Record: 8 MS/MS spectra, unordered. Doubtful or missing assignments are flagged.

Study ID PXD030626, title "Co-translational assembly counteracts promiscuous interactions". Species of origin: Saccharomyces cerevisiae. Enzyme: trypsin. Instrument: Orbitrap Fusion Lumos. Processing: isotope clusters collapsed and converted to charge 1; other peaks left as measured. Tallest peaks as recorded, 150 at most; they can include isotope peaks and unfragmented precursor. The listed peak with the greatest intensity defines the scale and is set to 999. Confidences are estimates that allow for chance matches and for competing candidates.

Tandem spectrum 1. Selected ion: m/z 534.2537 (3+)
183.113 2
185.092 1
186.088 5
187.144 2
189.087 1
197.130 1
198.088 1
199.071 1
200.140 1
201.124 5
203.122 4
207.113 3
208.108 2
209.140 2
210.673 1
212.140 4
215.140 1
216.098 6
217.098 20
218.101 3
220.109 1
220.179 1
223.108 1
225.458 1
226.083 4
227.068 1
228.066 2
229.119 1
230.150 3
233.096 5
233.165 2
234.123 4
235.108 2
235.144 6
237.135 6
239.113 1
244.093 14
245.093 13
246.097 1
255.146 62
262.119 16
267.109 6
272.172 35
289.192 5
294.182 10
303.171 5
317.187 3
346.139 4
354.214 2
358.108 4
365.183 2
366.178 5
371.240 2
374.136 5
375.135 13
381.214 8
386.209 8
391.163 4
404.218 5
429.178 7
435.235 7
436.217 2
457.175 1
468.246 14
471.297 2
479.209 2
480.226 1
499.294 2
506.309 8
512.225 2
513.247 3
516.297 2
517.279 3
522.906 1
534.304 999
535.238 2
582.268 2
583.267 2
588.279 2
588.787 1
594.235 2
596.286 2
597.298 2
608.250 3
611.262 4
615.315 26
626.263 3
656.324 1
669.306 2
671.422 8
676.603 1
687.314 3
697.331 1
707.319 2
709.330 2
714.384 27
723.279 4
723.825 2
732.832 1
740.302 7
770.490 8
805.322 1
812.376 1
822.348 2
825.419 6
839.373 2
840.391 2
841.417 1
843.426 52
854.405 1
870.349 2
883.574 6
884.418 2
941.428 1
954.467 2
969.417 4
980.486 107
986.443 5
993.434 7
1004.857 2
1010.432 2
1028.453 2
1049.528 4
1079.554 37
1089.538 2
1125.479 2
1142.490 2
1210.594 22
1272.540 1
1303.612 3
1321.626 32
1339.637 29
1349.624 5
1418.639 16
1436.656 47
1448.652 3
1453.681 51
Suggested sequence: FNEMVHEVFSSFK - 99%
Modified residues: none
Monoisotopic mass: 1599.7392 Da
Precursor mass error: +0.1 ppm
Backbone bonds with an ion: 11 of 12
Protein's organism: Saccharomyces cerevisiae
Matched peaks:
201.12: EV-CO internal
207.11: FS-CO internal
209.14: VH-CO internal
216.10: NE-CO internal
217.10: FS-H2O internal
218.10: FS-H2O internal M+1
226.08: NE-H2O internal
229.12: EV internal
234.12: a(2)
235.11: FS internal
237.14: VH internal
239.11: HE-CO internal
244.09: NE internal
245.09: b(2)-NH3
246.10: b(2)-NH3 M+1
262.12: b(2)
267.11: HE internal
294.18: y(2)
366.18: VHE internal
374.14: b(3)-NH3
375.14: NEM internal
381.21: y(3)
391.16: b(3)
468.25: y(4)
513.25: HEVF internal
597.30: y(5)-H2O
615.32: y(5)
714.38: y(6)
825.42: y(7)-H2O
843.43: y(7)
870.35: b(7)-NH3
969.42: b(8)-NH3
980.49: y(8)
986.44: b(8)
1079.55: y(9)
1210.59: y(10)
1321.63: y(11)-H2O
1339.64: y(11)
1453.68: y(12)

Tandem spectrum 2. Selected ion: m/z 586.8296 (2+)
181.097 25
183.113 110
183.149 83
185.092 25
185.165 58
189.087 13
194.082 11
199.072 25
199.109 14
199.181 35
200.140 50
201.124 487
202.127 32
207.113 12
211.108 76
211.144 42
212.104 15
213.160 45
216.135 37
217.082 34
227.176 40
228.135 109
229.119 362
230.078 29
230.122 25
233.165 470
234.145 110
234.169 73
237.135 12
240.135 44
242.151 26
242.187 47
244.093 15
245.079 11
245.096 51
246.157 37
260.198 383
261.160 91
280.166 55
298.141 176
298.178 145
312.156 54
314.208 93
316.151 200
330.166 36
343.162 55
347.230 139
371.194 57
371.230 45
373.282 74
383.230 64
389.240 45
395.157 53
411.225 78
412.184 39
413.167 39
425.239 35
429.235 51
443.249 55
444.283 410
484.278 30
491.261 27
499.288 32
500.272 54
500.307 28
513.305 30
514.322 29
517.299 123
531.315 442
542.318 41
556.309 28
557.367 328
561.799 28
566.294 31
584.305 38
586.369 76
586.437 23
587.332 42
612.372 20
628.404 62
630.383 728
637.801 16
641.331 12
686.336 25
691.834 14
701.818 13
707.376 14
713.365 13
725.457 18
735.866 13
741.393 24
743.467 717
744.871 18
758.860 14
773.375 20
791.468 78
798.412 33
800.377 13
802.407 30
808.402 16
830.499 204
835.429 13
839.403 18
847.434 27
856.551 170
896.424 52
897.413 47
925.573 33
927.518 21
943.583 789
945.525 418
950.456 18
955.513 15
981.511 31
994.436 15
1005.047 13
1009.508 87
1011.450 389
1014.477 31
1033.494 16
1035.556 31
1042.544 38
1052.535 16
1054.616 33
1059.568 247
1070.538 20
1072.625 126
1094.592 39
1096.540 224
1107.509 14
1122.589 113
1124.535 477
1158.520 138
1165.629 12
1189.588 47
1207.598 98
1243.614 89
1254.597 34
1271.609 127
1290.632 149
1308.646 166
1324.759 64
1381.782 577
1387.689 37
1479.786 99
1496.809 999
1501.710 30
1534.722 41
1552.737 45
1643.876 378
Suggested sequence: LNDSLIQELK - 99%
Modified residues: none
Monoisotopic mass: 1171.6449 Da
Precursor mass error: -0.2 ppm
Backbone bonds with an ion: 8 of 9
Protein's organism: Saccharomyces cerevisiae
Matched peaks:
200.14: a(2)
211.11: b(2)-NH3
228.14: b(2)
242.19: y(2)-H2O
260.20: y(2)
298.14: DSL-H2O internal
314.21: SLI internal
316.15: DSL internal
343.16: b(3)
371.19: IQE internal
371.23: y(3)-H2O
389.24: y(3)
412.18: b(4)-H2O
413.17: b(4)-NH3
429.24: DSLI internal
484.28: LIQE internal
499.29: y(4)-H2O
500.27: y(4)-NH3
517.30: y(4)
612.37: y(5)-H2O
630.38: y(5)
725.46: y(6)-H2O
743.47: y(6)
830.50: y(7)
927.52: y(8)-H2O
945.53: y(8)
1042.54: y(9)-NH3
1059.57: y(9)

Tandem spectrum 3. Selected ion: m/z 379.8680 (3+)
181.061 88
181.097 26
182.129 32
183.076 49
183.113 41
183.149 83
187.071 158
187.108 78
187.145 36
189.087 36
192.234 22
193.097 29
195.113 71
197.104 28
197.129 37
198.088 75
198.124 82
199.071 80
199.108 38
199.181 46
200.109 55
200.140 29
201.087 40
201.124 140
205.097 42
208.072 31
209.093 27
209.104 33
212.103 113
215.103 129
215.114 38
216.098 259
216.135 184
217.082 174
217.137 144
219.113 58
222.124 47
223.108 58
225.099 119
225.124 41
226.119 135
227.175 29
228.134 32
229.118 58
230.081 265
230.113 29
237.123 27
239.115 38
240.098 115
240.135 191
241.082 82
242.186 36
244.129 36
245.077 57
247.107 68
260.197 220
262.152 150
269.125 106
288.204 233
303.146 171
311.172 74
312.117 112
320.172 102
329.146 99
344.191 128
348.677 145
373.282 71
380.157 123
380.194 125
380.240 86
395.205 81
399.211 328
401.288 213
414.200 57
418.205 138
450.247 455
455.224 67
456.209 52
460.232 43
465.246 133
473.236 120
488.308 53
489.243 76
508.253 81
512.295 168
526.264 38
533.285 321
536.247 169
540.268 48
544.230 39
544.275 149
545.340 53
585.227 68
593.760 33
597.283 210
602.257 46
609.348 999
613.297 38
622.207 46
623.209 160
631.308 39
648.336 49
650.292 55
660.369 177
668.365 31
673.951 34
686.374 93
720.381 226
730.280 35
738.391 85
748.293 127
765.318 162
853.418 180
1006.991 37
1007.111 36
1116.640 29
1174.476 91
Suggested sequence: YRSENDLIK - 90%
Modified residues: none
Monoisotopic mass: 1136.5826 Da
Precursor mass error: -0.4 ppm
Backbone bonds with an ion: 5 of 8
Protein's organism: Saccharomyces cerevisiae
Matched peaks:
187.15: y(3)++
242.19: y(2)-H2O
260.20: y(2)
303.15: b(2)-NH3
320.17: b(2)
373.28: y(3)
488.31: y(4)
508.25: a(4)
536.25: b(4)
650.29: b(5)
748.29: b(6)-NH3
765.32: b(6)

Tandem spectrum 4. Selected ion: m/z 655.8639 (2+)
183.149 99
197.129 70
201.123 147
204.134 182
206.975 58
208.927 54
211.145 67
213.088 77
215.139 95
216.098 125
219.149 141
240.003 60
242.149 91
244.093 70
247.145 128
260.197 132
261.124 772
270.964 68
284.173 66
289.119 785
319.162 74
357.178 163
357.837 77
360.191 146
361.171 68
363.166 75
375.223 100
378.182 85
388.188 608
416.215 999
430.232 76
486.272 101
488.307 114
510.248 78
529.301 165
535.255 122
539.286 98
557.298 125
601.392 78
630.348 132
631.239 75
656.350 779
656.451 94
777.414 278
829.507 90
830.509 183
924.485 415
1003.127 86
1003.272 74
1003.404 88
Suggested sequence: (pyro)-QELQDLILDLK - 90%
Modified residues: cyclisation to pyroglutamate on the N-terminus
Monoisotopic mass: 1309.7129 Da
Precursor mass error: +0.2 ppm
Backbone bonds with an ion: 5 of 10
Protein's organism: Saccharomyces cerevisiae
Matched peaks:
213.09: a(2)
260.20: y(2)
375.22: y(3)
488.31: y(4)
601.39: y(5)
829.51: y(7)

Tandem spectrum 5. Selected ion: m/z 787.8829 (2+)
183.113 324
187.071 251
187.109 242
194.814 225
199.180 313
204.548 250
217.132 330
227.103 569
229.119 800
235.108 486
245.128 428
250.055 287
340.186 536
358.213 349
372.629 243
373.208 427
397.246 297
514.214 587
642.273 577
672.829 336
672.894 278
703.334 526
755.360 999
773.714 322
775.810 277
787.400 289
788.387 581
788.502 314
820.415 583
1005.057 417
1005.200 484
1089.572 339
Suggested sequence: (pyro)-QVSTDQLPELSFEV - 60%
Matched peaks:
183.11: a(2)
229.12: y(2)-H2O
340.19: LPE internal
514.21: b(5)
642.27: b(6)
703.33: PELSFE internal
755.36: b(7)
820.42: y(7)

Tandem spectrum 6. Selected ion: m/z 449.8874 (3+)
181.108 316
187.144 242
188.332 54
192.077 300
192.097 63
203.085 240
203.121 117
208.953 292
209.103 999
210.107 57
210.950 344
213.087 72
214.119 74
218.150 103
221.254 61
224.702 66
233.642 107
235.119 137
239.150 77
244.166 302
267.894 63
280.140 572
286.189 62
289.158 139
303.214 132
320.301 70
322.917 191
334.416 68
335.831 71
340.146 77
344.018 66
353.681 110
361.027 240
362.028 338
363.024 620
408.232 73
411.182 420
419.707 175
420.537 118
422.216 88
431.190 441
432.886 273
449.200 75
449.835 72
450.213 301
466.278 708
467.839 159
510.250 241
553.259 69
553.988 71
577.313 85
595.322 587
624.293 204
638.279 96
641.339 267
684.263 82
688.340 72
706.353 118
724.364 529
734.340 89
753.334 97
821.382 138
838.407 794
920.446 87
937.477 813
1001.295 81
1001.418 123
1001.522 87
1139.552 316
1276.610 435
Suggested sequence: AHAMVNEEYKR - 99%
Modified residues: none
Monoisotopic mass: 1346.6401 Da
Precursor mass error: +0.2 ppm
Backbone bonds with an ion: 9 of 10
Protein's organism: Saccharomyces cerevisiae
Matched peaks:
181.11: a(2)
203.09: AM internal
209.10: b(2)
210.11: b(2) M+1
214.12: VN internal
233.64: y(3)++
280.14: b(3)
286.19: y(2)-NH3
289.16: y(4)-H2O++
303.21: y(2)
340.15: HAM internal
353.68: y(5)-H2O++
411.18: b(4)
419.71: y(6)++
466.28: y(3)
510.25: b(5)
577.31: y(4)-H2O
595.32: y(4)
624.29: b(6)
706.35: y(5)-H2O
724.36: y(5)
753.33: b(7)
821.38: y(6)-NH3
838.41: y(6)
920.45: y(7)-NH3
937.48: y(7)
1139.55: y(9)
1276.61: y(10)

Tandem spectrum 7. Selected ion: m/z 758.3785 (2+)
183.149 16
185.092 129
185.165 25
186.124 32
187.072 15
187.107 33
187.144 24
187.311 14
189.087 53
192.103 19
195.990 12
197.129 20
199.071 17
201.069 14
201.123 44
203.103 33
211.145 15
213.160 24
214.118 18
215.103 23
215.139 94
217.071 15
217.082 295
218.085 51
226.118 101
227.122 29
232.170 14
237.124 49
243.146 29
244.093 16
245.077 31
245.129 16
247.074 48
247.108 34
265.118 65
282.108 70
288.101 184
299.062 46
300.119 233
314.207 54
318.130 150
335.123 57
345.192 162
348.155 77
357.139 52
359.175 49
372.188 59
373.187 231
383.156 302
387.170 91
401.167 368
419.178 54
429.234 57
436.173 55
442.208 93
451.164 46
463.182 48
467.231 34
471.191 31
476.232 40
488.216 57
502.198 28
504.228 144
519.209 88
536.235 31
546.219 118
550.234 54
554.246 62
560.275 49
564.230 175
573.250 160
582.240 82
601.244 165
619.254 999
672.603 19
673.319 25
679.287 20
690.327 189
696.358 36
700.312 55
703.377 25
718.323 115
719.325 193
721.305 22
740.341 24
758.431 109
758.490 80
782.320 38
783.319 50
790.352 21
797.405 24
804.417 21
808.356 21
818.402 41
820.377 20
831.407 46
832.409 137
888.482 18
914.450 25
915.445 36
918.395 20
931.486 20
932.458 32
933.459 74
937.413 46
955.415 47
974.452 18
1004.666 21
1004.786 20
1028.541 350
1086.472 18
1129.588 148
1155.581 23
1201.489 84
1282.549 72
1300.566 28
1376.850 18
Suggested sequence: (ac)-MNVTPLDELQWK - 90%
Modified residues: acetylation on the N-terminus
Monoisotopic mass: 1514.7439 Da
Precursor mass error: -1.0 ppm
Backbone bonds with an ion: 6 of 11
Protein's organism: Saccharomyces cerevisiae
Matched peaks:
288.10: b(2)
359.18: a(3)
387.17: b(3)
471.19: b(4)-NH3
488.22: b(4)
703.38: y(5)
818.40: y(6)
931.49: y(7)
1028.54: y(8)
1129.59: y(9)

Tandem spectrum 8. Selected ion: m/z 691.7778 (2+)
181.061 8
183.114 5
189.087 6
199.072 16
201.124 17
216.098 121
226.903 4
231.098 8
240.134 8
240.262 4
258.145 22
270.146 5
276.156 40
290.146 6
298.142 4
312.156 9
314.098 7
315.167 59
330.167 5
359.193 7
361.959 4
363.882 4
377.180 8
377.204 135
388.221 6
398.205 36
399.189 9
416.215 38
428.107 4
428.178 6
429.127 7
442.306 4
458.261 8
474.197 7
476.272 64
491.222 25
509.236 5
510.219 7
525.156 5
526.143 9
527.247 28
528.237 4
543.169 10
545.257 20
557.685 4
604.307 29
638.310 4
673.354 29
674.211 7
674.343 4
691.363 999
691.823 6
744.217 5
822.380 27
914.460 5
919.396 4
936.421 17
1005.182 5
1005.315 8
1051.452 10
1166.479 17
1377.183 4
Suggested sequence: ESDDNMSLNSDR - 99%
Modified residues: none
Monoisotopic mass: 1381.5416 Da
Precursor mass error: -0.4 ppm
Backbone bonds with an ion: 8 of 11
Protein's organism: Saccharomyces cerevisiae
Matched peaks:
189.09: a(2)
199.07: b(2)-H2O
290.15: y(2)
314.10: b(3)-H2O
315.17: SLN internal
377.18: y(3)
429.13: b(4)-H2O
474.20: y(4)-NH3
491.22: y(4)
543.17: b(5)-H2O
604.31: y(5)
674.21: b(6)-H2O
822.38: y(7)
919.40: y(8)-NH3
936.42: y(8)
1051.45: y(9)
1166.48: y(10)